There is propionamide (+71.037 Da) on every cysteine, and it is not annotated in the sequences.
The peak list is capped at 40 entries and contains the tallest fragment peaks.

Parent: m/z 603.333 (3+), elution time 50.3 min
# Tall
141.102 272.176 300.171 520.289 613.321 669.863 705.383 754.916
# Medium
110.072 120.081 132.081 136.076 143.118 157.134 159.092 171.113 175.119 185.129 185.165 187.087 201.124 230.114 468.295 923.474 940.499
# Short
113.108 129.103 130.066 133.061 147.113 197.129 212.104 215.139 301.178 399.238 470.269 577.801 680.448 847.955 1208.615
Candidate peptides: {"LWVAIADVSYYVRPR": 0.99}
Formula: C86H130N22O21
Calculated mass: 1806.9781 Da
Explained intensity: 66%
Cleavages seen: 10 of 14
Fragment annotation: 136.076 (Y immonium); 143.118 (int. VA-CO); 157.134 (int. AI-CO); 159.092 (W immonium); 171.113 (int. VA); 175.119 (y1); 185.129 (int. AI); 272.176 (y2); 300.171 (b2); 399.238 (b3); 520.289 (y8++); 577.801 (y9++); 613.321 (y10++); 669.863 (y11++); 705.383 (y12++); 754.916 (y13++); 847.955 (y14++); 923.474 (y7-NH3); 940.499 (y7); 1208.615 (y10-NH3)

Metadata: The protease here was trypsin. What were the spectra measured on? Q Exactive.